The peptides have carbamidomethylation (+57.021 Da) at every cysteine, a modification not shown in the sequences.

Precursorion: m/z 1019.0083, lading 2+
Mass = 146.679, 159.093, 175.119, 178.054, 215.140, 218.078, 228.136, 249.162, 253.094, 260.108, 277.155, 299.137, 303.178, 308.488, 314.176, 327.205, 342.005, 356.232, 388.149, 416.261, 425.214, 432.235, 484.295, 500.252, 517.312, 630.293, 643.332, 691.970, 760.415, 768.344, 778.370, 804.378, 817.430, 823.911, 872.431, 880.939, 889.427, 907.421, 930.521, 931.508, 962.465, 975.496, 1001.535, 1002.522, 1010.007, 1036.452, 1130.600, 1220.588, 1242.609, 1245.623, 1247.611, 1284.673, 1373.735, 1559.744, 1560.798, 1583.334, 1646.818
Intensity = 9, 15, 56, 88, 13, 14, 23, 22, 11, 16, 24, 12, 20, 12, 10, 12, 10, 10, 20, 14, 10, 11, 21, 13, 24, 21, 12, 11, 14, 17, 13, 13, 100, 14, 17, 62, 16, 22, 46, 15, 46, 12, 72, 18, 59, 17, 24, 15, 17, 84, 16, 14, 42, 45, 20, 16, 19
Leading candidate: IYNSGEKDEALGGWTIQR
Assignment confidence: confident
PTMs: none | Error: +2.8 ppm | Cleavages seen: 14 of 17 | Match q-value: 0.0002 | Species: Nematostella vectensis | Observed mass: 2036.002 Da | Residues the ladder does not order: S4-E6, G13-W14
Peaks accounted for: 175.119 [y1], 303.178 [y2], 416.261 [y3], 517.312 [y4], 760.415 [y6], 817.430 [y7], 930.521 [y8], 1130.600 [y10], 1245.623 [y11], 1373.735 [y12], 1646.818 [y15], 823.911 [y15^2+], 880.939 [y16^2+], 962.465 [y17^2+], 277.155 [b2], 907.421 [b8], 1036.452 [b9], 1220.588 [b11], 872.431 [y16-17^2+], 630.293 [b12-18^2+], 249.162 [a2], 1010.007 [precursor-18^2+], 215.140 [internal TI], 228.136 [internal LGG], 388.149 [internal NSGE], 159.093 [Imm-W]

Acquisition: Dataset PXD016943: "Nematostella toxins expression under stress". The sample material stems from Nematostella vectensis. The sample: material: whole polyps (3 females pooled); strain: North Carolina population; treatment: control (20 °C, normal conditions). The proteins had been digested by trypsin. The instrument was Q Exactive, and the fragmentation method was HCD.